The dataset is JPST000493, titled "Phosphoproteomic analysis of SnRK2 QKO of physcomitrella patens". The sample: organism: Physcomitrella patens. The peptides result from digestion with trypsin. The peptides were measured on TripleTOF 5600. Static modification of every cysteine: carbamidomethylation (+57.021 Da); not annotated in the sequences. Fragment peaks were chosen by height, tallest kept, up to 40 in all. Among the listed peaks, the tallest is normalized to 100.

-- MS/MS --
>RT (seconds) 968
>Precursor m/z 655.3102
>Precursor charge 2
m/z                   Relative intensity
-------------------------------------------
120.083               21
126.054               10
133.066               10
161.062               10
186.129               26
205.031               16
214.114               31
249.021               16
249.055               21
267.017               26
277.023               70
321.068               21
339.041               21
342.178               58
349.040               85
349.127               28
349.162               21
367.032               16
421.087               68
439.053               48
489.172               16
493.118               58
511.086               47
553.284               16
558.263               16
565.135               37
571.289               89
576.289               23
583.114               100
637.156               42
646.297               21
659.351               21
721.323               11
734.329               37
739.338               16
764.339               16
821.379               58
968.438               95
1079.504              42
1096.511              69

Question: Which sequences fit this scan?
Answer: {"NVQFSYPSRPD": "99%"}

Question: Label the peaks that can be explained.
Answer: 120.083 = imm. F; 342.178 = b3; 558.263 = b5-H2O; 571.289 = y5; 576.289 = b5; 646.297 = p-H2O++; 721.323 = b6-H2O; 739.338 = b6; 821.379 = y7; 968.438 = y8; 1096.511 = y9

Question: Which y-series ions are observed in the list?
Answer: y5, y7, y8 and y9.

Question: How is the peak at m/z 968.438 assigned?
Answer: m/z 968.438 is assigned as y8, that is, the last 8 residues (FSYPSRPD), charge 1+.

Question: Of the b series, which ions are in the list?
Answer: b3, b5 and b6.

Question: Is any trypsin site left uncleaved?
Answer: Zero.